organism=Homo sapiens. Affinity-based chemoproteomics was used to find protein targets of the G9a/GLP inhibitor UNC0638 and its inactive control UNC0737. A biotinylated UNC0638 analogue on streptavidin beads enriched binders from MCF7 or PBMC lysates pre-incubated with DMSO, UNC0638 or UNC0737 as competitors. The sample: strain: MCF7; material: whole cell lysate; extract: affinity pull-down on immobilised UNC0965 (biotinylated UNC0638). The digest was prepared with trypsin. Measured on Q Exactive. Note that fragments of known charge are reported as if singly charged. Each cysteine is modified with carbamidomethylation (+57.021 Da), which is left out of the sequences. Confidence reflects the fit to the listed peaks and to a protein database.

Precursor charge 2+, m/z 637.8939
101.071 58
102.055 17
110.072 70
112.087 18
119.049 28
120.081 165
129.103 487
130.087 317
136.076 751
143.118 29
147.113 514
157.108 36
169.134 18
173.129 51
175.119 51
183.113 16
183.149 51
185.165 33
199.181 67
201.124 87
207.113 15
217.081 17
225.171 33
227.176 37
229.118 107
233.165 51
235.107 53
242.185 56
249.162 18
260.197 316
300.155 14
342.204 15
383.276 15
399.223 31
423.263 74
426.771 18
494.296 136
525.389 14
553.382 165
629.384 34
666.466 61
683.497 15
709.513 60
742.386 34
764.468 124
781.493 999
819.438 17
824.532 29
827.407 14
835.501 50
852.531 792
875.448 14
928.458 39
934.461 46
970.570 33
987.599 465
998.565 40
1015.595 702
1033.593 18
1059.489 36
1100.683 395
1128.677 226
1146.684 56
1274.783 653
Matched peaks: 147.113 y1 +K | 260.197 y2 +L | 423.263 y3 +Y | 494.296 y4 +A | 835.501 y7 +LLD | 383.276 b3 +RIL | 553.382 b5 +GL | 666.466 b6 +L | 781.493 b7 +D | 852.531 b8 +A | 426.771 b8^2+ | 1015.595 b9 +Y | 1128.677 b10 +L | 129.103 y1-H2O | 130.087 y1-NH3 | 242.185 y2-H2O | 1100.683 y10-H2O | 764.468 b7-NH3 | 998.565 b9-NH3 | 525.389 a5 | 824.532 a8 | 987.599 a9 | 629.384 p-NH3^2+ | 1274.783 p | 199.181 internal IL-CO | 201.124 internal LD-CO | 207.113 internal AY-CO | 227.176 internal IL | 229.118 internal LD | 235.107 internal AY | 300.155 internal LDA | 342.204 internal LLD | 399.223 internal GLLD | 112.087 R-NH3 immonium | 136.076 Y immonium
What it could be:
#1 RILGLLDAYLK, probability 0.99
Mods: none
Theoretical neutral mass: 1273.7758 Da
Cleavages seen: 8 of 10
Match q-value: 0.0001
Taxon: Homo sapiens
Observed mass: 1273.773 Da
Stretches of unproven order: R1-L3